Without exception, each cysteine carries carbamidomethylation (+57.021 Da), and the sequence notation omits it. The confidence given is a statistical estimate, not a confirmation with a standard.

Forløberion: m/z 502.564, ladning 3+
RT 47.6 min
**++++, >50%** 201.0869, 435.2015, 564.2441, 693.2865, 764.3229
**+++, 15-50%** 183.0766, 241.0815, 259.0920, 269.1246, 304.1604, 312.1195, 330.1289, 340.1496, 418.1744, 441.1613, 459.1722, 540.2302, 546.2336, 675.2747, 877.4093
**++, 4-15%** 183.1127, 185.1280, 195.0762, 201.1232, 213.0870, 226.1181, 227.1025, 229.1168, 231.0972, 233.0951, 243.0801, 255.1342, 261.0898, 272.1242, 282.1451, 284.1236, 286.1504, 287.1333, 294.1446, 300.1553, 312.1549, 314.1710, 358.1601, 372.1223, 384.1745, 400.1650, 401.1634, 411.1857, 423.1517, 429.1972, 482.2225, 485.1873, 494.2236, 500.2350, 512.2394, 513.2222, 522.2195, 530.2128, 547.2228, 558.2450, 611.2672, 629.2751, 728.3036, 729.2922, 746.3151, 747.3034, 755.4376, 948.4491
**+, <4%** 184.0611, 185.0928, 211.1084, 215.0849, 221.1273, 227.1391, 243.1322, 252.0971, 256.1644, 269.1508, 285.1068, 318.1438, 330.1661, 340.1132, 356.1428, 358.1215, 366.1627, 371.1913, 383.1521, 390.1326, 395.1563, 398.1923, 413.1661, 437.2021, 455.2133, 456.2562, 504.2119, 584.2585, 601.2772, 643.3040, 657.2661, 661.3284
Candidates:
1. EAEEVALAEEMER, confident
Modified residues: none | Molecular formula: C61H100N16O26S | Calculated mass: 1504.6715 Da | Matched intensity: 79% | From protein: Uncharacterized protein (LMXM_19_1160, E9AS67) | Position in protein: 95-107 | Taxon: Leishmania mexicana | Observed mass: 1504.670 Da
Fragment ions: 764.32 -> y6 | 693.29 -> y5 | 564.24 -> y4 | 435.20 -> y3 | 201.09 -> b2 | 259.09 -> int(EE) | 330.13 -> b3 | 241.08 -> int(EE-18) | 441.16 -> b4-18 | 312.12 -> b3-18 | 877.41 -> y7 | 304.16 -> y2 | 675.27 -> y5-18 | 540.23 -> b5-18 | 183.08 -> b2-18 | 546.23 -> y4-18 | 459.17 -> b4 | 418.17 -> y3-17 | 340.15 -> int(EEV-18) | 358.16 -> int(EEV) | 629.28 -> b6 | 261.09 -> int(EM) | 429.20 -> int(AEEV) | 287.13 -> y2-17 | 948.45 -> y8 | 231.10 -> int(EE-28) | 300.16 -> int(EVA) | 185.13 -> int(AL) | 201.12 -> int(EV-28) | 558.25 -> b5 | 233.10 -> int(EM-28) | 229.12 -> int(EV) | 611.27 -> b6-18 | 286.15 -> y2-18 | 372.12 -> int(EEM-18) | 547.22 -> y4-17 | 746.32 -> y6-18 | 243.08 -> int(EM-18) | 747.30 -> y6-17 | 314.17 -> int(LAE) | 282.15 -> int(EVA-18) | 390.13 -> int(EEM) | 256.16 -> int(ALA) | 211.11 -> int(EV-18)

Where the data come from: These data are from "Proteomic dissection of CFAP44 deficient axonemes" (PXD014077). The sample was taken from Leishmania mexicana MHOM/GT/2001/U1103. The sample: strain: MHOM/GT/2001/U1103 Cas9 T7; material: flagellar skeletons (axonemes) of promastigotes; genotype: parental (Cas9 T7); extract: detergent- and salt-insoluble flagellar skeleton fraction. The digestion used trypsin. Instrument: Q Exactive (fragmentation by HCD).